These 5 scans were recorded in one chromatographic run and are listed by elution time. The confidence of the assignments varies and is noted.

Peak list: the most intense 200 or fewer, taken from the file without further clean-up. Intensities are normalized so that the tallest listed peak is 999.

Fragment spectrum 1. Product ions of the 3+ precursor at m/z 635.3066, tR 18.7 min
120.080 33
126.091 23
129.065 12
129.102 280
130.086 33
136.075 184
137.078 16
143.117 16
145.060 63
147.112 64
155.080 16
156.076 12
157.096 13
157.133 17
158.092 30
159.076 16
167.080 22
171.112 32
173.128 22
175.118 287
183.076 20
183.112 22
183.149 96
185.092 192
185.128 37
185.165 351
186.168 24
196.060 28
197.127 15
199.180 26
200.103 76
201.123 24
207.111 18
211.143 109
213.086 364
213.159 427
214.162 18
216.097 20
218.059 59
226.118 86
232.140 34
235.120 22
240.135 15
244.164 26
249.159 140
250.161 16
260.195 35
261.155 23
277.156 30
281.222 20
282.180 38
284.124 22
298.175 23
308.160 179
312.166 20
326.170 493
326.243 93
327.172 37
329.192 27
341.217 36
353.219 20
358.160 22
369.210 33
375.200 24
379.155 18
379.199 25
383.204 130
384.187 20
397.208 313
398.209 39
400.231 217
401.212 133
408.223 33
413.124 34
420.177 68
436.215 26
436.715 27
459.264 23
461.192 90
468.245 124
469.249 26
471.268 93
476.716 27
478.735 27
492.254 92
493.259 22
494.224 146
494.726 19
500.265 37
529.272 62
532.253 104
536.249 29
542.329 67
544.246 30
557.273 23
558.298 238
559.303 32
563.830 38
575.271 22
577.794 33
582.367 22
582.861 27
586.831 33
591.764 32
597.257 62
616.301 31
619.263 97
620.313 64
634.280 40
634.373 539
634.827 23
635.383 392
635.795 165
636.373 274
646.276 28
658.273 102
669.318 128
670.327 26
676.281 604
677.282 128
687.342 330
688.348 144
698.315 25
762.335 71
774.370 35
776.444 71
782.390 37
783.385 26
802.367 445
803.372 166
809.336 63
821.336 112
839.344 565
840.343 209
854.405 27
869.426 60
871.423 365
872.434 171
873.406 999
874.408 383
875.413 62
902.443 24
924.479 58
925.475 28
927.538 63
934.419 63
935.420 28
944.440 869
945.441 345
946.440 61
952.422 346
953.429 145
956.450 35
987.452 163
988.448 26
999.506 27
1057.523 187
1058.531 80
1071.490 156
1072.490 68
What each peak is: no assignments
Sequences that fit: no peptide assigned

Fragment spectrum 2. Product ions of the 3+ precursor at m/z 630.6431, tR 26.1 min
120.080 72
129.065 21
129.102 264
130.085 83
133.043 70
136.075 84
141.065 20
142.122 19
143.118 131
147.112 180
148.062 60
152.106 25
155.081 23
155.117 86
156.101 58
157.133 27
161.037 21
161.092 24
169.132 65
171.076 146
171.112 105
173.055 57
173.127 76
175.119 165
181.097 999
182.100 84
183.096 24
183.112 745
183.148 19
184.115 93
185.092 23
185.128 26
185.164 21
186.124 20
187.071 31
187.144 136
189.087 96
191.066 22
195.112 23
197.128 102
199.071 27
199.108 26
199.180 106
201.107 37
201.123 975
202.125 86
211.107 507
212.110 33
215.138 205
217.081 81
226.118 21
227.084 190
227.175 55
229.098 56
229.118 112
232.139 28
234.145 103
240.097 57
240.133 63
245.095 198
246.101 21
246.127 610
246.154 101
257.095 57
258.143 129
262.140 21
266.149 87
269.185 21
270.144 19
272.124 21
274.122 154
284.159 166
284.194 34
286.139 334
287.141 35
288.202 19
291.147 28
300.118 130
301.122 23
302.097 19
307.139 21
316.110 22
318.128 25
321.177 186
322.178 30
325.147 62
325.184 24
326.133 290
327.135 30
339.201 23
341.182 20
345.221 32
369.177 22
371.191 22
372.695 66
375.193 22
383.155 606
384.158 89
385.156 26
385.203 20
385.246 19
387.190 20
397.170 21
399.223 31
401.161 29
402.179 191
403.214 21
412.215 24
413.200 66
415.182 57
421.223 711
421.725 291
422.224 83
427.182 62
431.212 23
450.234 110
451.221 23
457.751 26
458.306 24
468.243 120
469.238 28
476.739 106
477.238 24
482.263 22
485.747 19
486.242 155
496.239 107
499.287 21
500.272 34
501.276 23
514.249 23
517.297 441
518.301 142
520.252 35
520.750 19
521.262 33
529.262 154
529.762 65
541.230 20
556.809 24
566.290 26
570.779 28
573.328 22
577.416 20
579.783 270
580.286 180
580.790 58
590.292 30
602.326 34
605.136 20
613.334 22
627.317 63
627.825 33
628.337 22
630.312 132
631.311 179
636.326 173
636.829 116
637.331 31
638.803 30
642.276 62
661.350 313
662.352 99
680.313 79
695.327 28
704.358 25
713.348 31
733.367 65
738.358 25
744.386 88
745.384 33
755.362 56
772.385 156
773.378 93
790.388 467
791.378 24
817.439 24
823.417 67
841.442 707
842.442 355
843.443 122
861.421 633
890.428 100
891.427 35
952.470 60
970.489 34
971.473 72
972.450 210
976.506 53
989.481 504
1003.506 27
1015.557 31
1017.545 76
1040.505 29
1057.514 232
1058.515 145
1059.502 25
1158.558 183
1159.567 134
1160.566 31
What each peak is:
ion	m/z
y1-H2O	129.102
y1-NH3	130.085
y1	147.112
y3++	161.092
a2	201.123
a2 iso1	202.125
b2-H2O	211.107
b2-H2O iso1	212.110
b2	229.118
y2	234.145
internal-SPV-H2O	266.149
internal-VDG	272.124
internal-SPV	284.159
internal-GLL	284.194
internal-DGL	286.139
internal-DGL iso1	287.141
internal-TSE-H2O	300.118
internal-TSE-H2O iso1	301.122
internal-TSE	318.128
y3	321.177
y3 iso1	322.178
b3-H2O	326.133
b3-H2O iso1	327.135
internal-GSPV	341.182
internal-SPVS	371.191
b4-H2O	383.155
b4-H2O iso1	384.158
internal-GLLT	385.246
internal-DGLL	399.223
y4-NH3	403.214
internal-TSEP	415.182
internal-LTSE	431.212
b5-H2O	496.239
y5-H2O	499.287
y5-NH3	500.272
y5-NH3 iso1	501.276
b5	514.249
y5	517.297
y5 iso1	518.301
y7	661.350
y7 iso1	662.352
Sequences that fit:
1. EVDGLLTSEPM[+57.0215]GSPVSSK, doubtful
2. EVDGLLTSE[+57.0215]PMGSPVSSK, doubtful
The fragments leave the site open.

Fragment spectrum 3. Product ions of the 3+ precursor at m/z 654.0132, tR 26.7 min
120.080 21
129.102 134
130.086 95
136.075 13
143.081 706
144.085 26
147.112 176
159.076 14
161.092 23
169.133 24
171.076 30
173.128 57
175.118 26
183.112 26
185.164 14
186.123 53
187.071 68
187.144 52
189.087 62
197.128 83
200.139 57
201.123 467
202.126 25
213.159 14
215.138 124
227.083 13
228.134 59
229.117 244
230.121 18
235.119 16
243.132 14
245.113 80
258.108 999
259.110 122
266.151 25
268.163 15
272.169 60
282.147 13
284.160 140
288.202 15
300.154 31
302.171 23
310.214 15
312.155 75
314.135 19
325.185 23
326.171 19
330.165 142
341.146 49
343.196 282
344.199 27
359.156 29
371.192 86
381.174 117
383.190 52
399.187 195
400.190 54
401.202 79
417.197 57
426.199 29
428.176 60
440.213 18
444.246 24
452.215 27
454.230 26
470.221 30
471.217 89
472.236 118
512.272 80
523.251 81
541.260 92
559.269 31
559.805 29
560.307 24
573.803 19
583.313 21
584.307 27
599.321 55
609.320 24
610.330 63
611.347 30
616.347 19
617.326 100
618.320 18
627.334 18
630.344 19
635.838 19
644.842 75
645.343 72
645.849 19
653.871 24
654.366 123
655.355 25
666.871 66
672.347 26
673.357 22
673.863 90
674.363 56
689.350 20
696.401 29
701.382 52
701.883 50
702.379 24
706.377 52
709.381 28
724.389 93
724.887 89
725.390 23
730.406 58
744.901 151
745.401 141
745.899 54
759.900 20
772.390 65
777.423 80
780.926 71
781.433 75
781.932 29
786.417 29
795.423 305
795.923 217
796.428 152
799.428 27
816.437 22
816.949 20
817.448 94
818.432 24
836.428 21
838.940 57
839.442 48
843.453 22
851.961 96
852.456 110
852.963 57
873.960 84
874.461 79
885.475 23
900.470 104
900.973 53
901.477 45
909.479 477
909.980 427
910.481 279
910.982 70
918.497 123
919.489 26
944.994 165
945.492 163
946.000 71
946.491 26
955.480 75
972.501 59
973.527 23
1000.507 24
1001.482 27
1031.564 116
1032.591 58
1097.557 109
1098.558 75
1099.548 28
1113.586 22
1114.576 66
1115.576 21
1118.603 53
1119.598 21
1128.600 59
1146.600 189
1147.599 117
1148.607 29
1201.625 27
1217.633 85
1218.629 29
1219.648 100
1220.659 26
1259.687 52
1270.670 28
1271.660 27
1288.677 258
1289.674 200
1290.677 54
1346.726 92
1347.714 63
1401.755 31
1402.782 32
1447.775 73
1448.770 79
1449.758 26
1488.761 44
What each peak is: no assignments
Sequences that fit: no reliable match

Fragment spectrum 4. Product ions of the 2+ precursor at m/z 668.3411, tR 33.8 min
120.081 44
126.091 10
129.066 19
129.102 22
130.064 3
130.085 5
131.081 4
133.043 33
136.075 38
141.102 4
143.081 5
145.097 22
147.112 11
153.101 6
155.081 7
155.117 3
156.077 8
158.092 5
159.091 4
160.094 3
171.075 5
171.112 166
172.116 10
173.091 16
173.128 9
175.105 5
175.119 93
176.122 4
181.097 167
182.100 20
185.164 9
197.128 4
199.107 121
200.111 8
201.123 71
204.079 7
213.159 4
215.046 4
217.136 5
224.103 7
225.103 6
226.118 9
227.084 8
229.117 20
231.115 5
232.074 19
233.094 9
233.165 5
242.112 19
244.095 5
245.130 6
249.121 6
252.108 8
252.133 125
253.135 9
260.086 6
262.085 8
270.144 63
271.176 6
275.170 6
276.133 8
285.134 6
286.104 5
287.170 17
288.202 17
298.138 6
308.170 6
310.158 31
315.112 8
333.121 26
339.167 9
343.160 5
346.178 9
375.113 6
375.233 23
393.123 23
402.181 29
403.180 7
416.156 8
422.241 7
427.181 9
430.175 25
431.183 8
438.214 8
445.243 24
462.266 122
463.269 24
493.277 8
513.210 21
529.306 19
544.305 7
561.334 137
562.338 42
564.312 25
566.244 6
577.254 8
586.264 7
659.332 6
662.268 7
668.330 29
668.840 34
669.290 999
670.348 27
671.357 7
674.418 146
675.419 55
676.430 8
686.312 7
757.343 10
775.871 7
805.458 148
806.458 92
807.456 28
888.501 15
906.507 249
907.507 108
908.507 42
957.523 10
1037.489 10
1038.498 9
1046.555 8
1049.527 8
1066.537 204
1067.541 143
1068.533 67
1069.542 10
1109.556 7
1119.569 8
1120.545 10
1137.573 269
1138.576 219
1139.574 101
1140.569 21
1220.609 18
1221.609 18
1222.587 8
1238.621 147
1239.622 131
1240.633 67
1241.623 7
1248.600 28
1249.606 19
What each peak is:
ion	m/z
immonium C(cam)	133.043
internal-TA-CO	145.097
internal-TA-H2O	155.081
y1-NH3	158.092
a2	171.112
a2 iso1	172.116
internal-TA	173.091
internal-SL-CO	173.128
y1	175.119
y1 iso1	176.122
b2-H2O	181.097
b2-H2O iso1	182.100
internal-LV-CO	185.164
b2	199.107
b2 iso1	200.111
internal-SL	201.123
internal-AC[+57.0215]-CO	204.079
internal-LV	213.159
internal-ML-CO	217.136
internal-AC[+57.0215]	232.074
internal-TM	233.094
internal-ML	245.130
b3-H2O	252.133
b3-H2O iso1	253.135
internal-C[+57.0215]T	262.085
b3	270.144
y2-NH3	271.176
y2	288.202
internal-TAC[+57.0215]-H2O	315.112
internal-TAC[+57.0215]	333.121
internal-TML	346.178
internal-C[+57.0215]TM-H2O	375.113
y3	375.233
internal-C[+57.0215]TM	393.123
a4	402.181
a4 iso1	403.180
b4	430.175
y4-NH3	445.243
y4	462.266
y4 iso1	463.269
b5-H2O	513.210
y5-NH3	544.305
y5	561.334
y5 iso1	562.338
precursor-H2O++	659.332
b6	662.268
y6	674.418
y6 iso1	675.419
y7	805.458
y7 iso1	806.458
y7 iso2	807.456
y8-H2O	888.501
y8	906.507
y8 iso1	907.507
y8 iso2	908.507
y9	1066.537
y9 iso1	1067.541
y10-H2O	1119.569
y10-NH3	1120.545
y10	1137.573
y10 iso1	1138.576
y10 iso2	1139.574
y10 iso3	1140.569
y11-H2O	1220.609
y11-H2O iso1	1221.609
y11	1238.621
y11 iso1	1239.622
y11 iso2	1240.633
Sequences that fit:
1. PTAC[+57.0215]TMLVSSLR, confident
Modifications: carbamidomethylation on C4
Cleavages seen: 11 of 11
Organism: Homo sapiens
Residues whose order the peaks leave open: none

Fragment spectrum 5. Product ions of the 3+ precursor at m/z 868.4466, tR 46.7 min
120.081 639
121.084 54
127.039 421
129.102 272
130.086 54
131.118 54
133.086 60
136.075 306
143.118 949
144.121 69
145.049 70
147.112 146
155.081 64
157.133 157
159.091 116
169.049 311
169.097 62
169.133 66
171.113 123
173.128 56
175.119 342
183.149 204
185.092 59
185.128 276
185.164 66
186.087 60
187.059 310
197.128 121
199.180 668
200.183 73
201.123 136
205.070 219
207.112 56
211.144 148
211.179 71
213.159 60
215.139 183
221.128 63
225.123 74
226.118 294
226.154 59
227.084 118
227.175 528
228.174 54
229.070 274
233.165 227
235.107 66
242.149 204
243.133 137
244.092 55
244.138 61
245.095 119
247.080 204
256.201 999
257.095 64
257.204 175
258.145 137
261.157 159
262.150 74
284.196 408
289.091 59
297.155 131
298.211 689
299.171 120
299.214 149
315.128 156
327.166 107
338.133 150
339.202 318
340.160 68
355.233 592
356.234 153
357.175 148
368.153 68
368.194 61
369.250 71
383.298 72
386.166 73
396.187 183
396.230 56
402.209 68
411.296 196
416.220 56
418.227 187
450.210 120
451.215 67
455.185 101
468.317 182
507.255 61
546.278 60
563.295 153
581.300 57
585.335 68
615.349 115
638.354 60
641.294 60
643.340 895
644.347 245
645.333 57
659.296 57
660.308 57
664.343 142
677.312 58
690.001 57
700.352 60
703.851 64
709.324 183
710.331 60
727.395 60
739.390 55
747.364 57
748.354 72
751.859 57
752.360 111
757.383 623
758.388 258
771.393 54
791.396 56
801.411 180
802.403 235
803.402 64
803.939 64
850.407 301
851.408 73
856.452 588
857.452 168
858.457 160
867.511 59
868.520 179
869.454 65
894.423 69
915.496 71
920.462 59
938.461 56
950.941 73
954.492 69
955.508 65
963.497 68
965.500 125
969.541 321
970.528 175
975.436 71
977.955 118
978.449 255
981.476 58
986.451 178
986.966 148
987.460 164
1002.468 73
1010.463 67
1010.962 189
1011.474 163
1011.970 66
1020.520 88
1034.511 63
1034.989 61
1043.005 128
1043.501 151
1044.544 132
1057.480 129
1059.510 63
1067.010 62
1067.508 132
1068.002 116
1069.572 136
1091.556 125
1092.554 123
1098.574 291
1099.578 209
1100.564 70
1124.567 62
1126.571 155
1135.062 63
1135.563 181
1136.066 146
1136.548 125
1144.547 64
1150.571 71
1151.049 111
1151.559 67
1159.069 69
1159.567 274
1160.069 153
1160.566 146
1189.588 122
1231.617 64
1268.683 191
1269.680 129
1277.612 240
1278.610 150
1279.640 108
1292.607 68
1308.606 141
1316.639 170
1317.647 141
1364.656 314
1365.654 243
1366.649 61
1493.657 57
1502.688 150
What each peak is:
ion	m/z
immonium F	120.081
immonium F iso1	121.084
y1-H2O	129.102
y1-NH3	130.086
y1	147.112
y2-H2O	258.145
internal-PQA	297.155
internal-LQG	299.171
b4-H2O	315.128
internal-PLQ	339.202
internal-NPQ	340.160
internal-PQAA	368.194
b5-H2O	386.166
y4	418.227
y5	546.278
internal-PLQGLE	638.354
y6	643.340
y6 iso1	644.347
b8-H2O	659.296
b8	677.312
b9	748.354
y7	757.383
y7 iso1	758.388
y15++	803.939
y8	856.452
y8 iso1	857.452
y8 iso2	858.457
y9	969.541
b11-H2O	978.449
y21-NH3++	1091.556
y10	1098.574
y10 iso1	1099.578
y12	1268.683
y12 iso1	1269.680
b14-H2O	1316.639
b14-H2O iso1	1317.647
Sequences that fit:
1. SSGTASSVAFTPLQGLEIVNPQAAEK at M+1, fairly confident
Modifications: none
Cleavages seen: 12 of 25
Residues whose order the peaks leave open: S1-V8, F10-T11, P12-Q14, G15-L16, A23-E25

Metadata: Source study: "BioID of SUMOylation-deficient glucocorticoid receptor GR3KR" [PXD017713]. Source species: Homo sapiens. Conditions of this sample: strain: Flp-In 293 T-REx; material: cells; genotype: BirA*-GR3KR SUMOylation-deficient glucocorticoid receptor (K277,293,703R), tetracycline-inducible; treatment: dexamethasone; time: 6 h; extract: Strep-Tactin biotin pull-down. Protease used: trypsin. The peptide ions were fragmented by HCD; the mass spectrometer was LTQ Orbitrap Elite.